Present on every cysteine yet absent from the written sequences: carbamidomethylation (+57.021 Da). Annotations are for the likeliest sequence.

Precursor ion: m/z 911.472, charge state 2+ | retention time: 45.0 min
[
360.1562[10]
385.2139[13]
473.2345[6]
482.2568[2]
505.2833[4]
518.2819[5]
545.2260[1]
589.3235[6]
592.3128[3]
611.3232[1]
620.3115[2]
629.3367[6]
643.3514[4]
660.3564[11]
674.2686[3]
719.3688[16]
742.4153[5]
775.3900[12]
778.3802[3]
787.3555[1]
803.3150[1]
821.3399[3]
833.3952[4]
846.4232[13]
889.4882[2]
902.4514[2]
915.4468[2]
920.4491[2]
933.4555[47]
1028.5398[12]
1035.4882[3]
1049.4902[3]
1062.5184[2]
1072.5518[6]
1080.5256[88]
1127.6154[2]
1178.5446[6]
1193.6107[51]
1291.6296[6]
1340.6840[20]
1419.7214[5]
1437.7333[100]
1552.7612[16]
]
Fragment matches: 1437.7333 is y13, 1080.5256 is y10, 1193.6107 is y11, 933.4555 is y9, 1340.6840 is y12, 719.3688 is y13(2+), 1552.7612 is y14, 846.4232 is y8, 385.2139 is b4, 775.3900 is y7, 660.3564 is y6, 360.1562 is internal-DPF, 589.3235 is y5, 629.3367 is b6, 518.2819 is y4, 742.4153 is b7, 1419.7214 is y13-H2O, 505.2833 is internal-PFLF, 592.3128 is internal-PFLFS, 482.2568 is b5, 915.4468 is y9-H2O, 889.4882 is b8, 1062.5184 is y10-H2O, 611.3232 is b6-H2O
Possible peptides:
* VGIDPFLFSADAAEELK (high)
Formula: C84H128N18O27; Monoisotopic mass: 1820.9196 Da; Share of listed intensity explained: 86%; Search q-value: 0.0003; Precursor neutral mass: 1820.929 Da

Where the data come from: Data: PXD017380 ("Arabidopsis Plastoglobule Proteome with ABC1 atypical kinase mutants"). Material from Arabidopsis thaliana was analysed. Conditions of this sample: strain: Col-0; time: 2.5 weeks growth; medium: soil, 16 hour photoperiod. Proteins were proteolysed with trypsin. Which instrument? Q Exactive.